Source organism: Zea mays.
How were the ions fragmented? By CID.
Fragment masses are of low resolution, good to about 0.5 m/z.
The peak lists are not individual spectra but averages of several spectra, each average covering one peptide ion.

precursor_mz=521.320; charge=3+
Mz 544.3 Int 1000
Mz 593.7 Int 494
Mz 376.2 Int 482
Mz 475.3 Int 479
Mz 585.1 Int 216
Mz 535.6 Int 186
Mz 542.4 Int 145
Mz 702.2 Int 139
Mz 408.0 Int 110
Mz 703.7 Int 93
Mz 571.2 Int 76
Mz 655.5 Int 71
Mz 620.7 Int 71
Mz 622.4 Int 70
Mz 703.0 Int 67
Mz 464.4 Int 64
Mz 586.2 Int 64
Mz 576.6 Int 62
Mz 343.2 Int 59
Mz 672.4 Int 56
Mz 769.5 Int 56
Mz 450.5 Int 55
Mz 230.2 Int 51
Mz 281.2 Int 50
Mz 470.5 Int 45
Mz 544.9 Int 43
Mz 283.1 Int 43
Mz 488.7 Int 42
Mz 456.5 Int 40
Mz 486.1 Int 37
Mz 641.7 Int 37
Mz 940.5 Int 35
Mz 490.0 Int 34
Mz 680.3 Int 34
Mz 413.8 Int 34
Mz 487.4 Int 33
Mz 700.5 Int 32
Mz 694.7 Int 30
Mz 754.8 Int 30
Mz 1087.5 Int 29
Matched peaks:
* 376.2 = y1
* 475.3 = y2
* 622.4 = y3
* 542.4 = b4
* 655.5 = b5
* 769.5 = b6
* 413.8 = b7++
* 940.5 = b8
* 544.3 = b9++
* 593.7 = b10++
* 535.6 = b9-H2O++
* 585.1 = b10-H2O++
Sequence: [+229.1629]-AGIALNGNFVK[+229.1629] 0.99
Mods: a TMT 6/10/11-plex tag on the N-terminus and a TMT 6/10/11-plex tag on K11
Calculated monoisotopic mass: 1560.9394 Da
Protein match: Glyceraldehyde-3-phosphate dehydrogenase 3, cytosolic (GAPC3, Q43247)
Residues: 301-311
Species: Zea mays
Order taken from the database: A1-A4